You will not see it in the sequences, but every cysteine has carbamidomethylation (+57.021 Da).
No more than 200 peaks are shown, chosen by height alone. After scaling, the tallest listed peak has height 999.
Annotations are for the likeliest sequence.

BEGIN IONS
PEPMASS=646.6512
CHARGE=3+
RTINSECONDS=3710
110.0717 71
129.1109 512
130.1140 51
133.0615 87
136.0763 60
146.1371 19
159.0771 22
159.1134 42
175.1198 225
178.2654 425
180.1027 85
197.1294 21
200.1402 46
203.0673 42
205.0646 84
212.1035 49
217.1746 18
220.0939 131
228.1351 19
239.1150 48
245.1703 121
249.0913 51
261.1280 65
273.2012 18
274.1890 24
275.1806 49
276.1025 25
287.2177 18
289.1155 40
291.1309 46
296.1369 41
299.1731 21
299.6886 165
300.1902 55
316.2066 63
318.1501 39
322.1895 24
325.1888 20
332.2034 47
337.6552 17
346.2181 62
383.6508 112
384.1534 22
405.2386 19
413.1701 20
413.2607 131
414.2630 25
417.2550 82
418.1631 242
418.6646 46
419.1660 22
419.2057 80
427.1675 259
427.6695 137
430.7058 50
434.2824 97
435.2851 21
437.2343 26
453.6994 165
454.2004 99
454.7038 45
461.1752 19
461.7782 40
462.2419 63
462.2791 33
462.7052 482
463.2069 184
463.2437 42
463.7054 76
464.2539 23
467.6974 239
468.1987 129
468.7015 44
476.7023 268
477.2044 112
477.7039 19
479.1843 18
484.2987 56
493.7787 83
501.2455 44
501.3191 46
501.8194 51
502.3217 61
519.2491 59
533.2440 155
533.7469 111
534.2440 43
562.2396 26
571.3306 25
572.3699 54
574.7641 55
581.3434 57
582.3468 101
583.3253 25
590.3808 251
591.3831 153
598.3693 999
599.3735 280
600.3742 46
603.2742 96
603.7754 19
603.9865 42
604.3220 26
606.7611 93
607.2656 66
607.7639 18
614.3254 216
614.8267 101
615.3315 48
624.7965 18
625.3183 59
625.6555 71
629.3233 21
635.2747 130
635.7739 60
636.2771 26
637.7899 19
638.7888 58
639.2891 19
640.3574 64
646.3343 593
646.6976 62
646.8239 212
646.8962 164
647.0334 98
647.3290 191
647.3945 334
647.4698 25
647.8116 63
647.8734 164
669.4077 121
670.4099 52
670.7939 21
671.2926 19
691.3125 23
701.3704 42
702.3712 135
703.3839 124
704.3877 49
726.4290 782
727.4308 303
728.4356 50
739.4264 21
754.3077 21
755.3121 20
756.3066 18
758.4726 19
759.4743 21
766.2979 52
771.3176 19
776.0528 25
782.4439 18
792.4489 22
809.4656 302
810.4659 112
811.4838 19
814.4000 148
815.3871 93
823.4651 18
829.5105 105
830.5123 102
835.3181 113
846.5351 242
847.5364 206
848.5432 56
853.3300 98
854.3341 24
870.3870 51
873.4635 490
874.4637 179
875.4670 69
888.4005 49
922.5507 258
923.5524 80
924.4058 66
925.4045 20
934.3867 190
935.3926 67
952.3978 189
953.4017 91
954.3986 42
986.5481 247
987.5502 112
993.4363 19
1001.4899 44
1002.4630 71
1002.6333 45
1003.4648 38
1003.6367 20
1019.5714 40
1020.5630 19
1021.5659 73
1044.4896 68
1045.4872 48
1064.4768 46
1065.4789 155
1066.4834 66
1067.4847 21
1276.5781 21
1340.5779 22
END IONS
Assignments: 175.12 y1, 274.19 y2, 501.32 y4, 598.37 y5, 299.69 y5^2, 669.41 y6, 726.43 y7, 873.46 y8, 437.23 y8^2, 986.55 y9, 493.78 y9^2, 159.08 b2, 296.14 b3, 562.24 b5, 766.30 b7, 383.65 b7^2, 853.33 b8, 427.17 b8^2, 952.40 b9, 476.70 b9^2, 1065.48 b10, 533.24 b10^2, 606.76 b11^2, 635.27 b12^2, 1340.58 b13, 670.79 b13^2, 581.34 y5-17, 809.47 y8-64, 405.24 y8-64^2, 922.55 y9-64, 461.78 y9-64^2, 835.32 b8-18, 418.16 b8-18^2, 888.40 b9-64, 934.39 b9-18, 467.70 b9-18^2, 1001.49 b10-64, 1276.58 b13-64, 534.24 a5, 924.41 a9, 625.32 prec-64^3, 200.14 int NI-28, 205.06 int GM(ox), 212.10 int PN, 228.14 int NI, 261.13 int LM(ox), 276.10 int M(ox)GA, 318.15 int LM(ox)G, 325.19 int PNI, 110.07 imm H, 300.19 y5^2 13C, 384.15 b7^2 13C, 418.66 b8-18^2 13C, 419.17 b8-18^2 13C2, 427.67 b8^2 13C, 462.28 y9-64^2 13C, 468.20 b9-18^2 13C, 468.70 b9-18^2 13C2, 477.20 b9^2 13C, 477.70 b9^2 13C2, 533.75 b10^2 13C, 599.37 y5 13C, 600.37 y5 13C2, 607.27 b11^2 13C, 607.76 b11^2 13C2, 625.66 prec-64^3 13C, 635.77 b12^2 13C, 636.28 b12^2 13C2, 670.41 y6 13C, 671.29 b13^2 13C, 727.43 y7 13C, 728.44 y7 13C2, 810.47 y8-64 13C, 854.33 b8 13C, 874.46 y8 13C, 875.47 y8 13C2, 923.55 y9-64 13C, 925.40 a9 13C, 935.39 b9-18 13C, 953.40 b9 13C, 954.40 b9 13C2, 987.55 y9 13C, 1066.48 b10 13C, 1067.48 b10 13C2
Proposed peptides:
#1 ASHEHGM(ox)SVLM(ox)GAPNIVR	very strong, 99%
PTMs: oxidation on M7 and oxidation on M11; Formula: C80H132N26O26S2; Matched intensity: 50%; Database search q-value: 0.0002; Species: Rhizobium etli

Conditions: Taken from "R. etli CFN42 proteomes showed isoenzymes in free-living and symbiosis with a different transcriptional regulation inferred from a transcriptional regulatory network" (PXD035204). Organism(s): Rhizobium etli CFN 42. Peptides were generated by digestion with trypsin. The spectra come from LTQ, and fragmentation was by HCD.